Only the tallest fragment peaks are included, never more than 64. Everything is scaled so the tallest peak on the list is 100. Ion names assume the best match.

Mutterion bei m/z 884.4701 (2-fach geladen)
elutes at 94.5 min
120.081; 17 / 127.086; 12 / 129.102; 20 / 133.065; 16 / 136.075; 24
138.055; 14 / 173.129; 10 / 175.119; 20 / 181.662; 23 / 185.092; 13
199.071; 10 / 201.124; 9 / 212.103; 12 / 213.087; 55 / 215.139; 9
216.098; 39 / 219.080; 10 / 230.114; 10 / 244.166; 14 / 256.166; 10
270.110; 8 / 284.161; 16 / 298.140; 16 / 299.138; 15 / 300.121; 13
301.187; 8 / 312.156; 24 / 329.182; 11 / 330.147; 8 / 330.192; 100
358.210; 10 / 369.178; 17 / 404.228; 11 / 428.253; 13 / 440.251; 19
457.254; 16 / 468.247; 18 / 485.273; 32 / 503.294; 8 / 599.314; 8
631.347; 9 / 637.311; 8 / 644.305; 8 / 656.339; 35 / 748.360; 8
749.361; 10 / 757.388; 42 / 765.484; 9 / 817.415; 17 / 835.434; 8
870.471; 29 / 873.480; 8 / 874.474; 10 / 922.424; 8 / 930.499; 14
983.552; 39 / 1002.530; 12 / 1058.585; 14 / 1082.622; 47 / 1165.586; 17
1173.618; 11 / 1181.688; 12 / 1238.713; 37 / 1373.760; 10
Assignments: y11+ (1082.622) | y8+ (757.388) | y10+ (983.552) | y13+ (1238.713) | y7+ (656.339) | y5+ (485.273) | y9+ (870.471) | int(PDV) (312.156) | y1-H2O+ (129.102) | y5-NH3+ (468.247) | int(PDVG) (369.178) | y2+ (244.166) | int(SPD) (300.121) | y4+ (428.253) | y12+ (1181.688) | b2+ (219.080) | int(VGV) (256.166) | y6+ (599.314)
Candidates, best first:
  MSPDVGVVLLTGNGPSPK, 99%
Elemental formula: C77H130N20O25S | Calculated monoisotopic mass: 1766.9237 Da | Precursor mass error: +1.1 ppm | From protein: 1,4-dihydroxy-2-naphthoyl-CoA synthase (menB, P9WNP5) | Measured neutral mass: 1766.926 Da

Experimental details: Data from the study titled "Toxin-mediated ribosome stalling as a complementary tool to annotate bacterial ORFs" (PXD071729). In terms of species, the sample is from Mycobacterium tuberculosis H37Rv. Enzyme: trypsin. The measurements were made on Orbitrap Eclipse.